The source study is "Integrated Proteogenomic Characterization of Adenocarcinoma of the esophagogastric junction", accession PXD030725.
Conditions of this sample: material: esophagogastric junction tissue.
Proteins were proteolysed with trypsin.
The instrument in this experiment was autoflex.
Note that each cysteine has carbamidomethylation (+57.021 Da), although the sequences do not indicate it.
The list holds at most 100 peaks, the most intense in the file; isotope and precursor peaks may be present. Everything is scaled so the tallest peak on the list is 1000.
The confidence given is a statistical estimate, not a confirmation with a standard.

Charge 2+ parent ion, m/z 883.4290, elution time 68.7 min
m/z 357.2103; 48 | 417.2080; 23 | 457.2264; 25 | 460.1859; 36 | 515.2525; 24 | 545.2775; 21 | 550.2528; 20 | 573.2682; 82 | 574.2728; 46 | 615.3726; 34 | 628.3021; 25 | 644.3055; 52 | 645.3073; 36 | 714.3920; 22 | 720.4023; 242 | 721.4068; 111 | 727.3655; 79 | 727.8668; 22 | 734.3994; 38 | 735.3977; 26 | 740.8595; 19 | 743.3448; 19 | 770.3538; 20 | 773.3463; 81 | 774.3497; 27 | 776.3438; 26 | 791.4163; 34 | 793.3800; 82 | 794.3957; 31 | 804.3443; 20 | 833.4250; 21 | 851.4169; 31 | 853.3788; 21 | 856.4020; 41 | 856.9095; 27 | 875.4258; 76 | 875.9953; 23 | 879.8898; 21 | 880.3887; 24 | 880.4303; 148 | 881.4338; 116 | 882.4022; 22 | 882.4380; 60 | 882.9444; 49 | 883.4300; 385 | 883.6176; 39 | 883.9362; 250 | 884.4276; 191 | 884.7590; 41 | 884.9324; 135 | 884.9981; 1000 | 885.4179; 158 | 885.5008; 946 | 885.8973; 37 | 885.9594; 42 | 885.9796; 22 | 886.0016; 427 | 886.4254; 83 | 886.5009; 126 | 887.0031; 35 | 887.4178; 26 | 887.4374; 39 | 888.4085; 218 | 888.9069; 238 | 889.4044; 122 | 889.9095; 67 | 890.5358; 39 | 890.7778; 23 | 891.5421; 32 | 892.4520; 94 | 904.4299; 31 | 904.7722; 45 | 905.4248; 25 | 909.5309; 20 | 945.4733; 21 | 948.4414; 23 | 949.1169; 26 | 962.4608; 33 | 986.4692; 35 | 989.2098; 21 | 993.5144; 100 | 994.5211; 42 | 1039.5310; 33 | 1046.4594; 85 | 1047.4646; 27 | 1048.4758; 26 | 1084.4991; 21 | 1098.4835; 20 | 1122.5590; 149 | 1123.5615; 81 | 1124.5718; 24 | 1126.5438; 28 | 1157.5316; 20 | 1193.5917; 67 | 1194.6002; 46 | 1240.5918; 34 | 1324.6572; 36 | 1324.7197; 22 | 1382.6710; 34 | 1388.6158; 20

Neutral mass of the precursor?
1764.843 Da, found by subtracting 1.00728 from the m/z and multiplying the difference by 2.

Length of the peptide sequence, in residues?
Number of residues: 17.

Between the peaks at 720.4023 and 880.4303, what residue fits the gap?
They sit 160.0280 apart, and that matches cysteine (C) with carbamidomethylation (residue mass 160.0306).

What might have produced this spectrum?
{"LGDVGMAELCPGLLHPS": "99%"}

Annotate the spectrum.
573.2682 [b6], 574.2728 [b6+i], 644.3055 [b7], 645.3073 [b7+i], 720.4023 [y7], 721.4068 [y7+i], 740.8595 [y14(2+)], 773.3463 [b8], 774.3497 [b8+i], 880.4303 [y8], 881.4338 [y8+i], 882.4380 [y8+2i], 883.4300 [prec(2+)], 883.9362 [prec(2+)+i], 993.5144 [y9], 994.5211 [y9+i], 1046.4594 [b10], 1047.4646 [b10+i], 1048.4758 [b10+2i], 1122.5590 [y10], 1123.5615 [y10+i], 1124.5718 [y10+2i], 1193.5917 [y11], 1194.6002 [y11+i]

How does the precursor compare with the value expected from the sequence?
Computed m/z 883.4342, giving -5.9 ppm error.

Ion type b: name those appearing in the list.
b6, b7, b8 and b10.

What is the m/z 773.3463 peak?
Identity of m/z 773.3463: b8 - the first 8 residues (LGDVGMAE), charge 1+.